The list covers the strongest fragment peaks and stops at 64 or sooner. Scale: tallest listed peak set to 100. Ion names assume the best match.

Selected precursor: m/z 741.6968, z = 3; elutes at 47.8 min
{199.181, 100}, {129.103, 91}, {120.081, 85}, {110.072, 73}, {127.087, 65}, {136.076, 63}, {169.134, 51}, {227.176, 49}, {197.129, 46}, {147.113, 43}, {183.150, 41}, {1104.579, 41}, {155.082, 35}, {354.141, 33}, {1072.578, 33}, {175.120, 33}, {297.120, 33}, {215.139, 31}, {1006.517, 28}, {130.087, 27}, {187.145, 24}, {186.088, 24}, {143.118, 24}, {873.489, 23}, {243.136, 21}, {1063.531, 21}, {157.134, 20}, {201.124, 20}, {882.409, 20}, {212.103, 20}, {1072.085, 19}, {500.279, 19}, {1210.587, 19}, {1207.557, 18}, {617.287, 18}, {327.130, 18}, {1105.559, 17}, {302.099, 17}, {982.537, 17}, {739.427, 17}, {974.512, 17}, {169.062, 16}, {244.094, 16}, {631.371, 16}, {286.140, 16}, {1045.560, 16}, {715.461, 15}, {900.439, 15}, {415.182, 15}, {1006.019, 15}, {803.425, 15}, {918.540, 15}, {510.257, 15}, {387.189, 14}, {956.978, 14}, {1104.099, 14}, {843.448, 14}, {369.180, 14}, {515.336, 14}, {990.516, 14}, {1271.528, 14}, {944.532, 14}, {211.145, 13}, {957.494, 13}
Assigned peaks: 147.113: y1; 187.145: y3²⁺; 873.489: y8; 944.532: y9; 1045.560: y10; 1006.517: y18²⁺; 155.082: b2; 212.103: b3; 327.130: b4; 129.103: y1-H2O; 130.087: y1-NH3; 127.087: a2; 110.072: imm H; 120.081: imm F; 136.076: imm Y
Leading candidate: GPGDFYYHGLATAGNTNNLIK (good)
Modifications: none
Theoretical neutral mass: 2222.0756 Da
Precursor error: -3.2 ppm
Share of listed intensity explained: 36%
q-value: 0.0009
Observed mass: 2222.069 Da
Specificity: one end was not made by the enzyme

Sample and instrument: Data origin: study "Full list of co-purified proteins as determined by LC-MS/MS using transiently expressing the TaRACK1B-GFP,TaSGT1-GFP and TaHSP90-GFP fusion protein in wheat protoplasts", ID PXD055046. The sample is from Triticum aestivum. Experimental condition: material: protoplasts; genotype: transient expression of TaSGT1-GFP; treatment: bait TaSGT1-GFP; time: 16 h after transfection; extract: immunoprecipitation eluate. The peptides result from digestion with trypsin. Fragmentation type: HCD.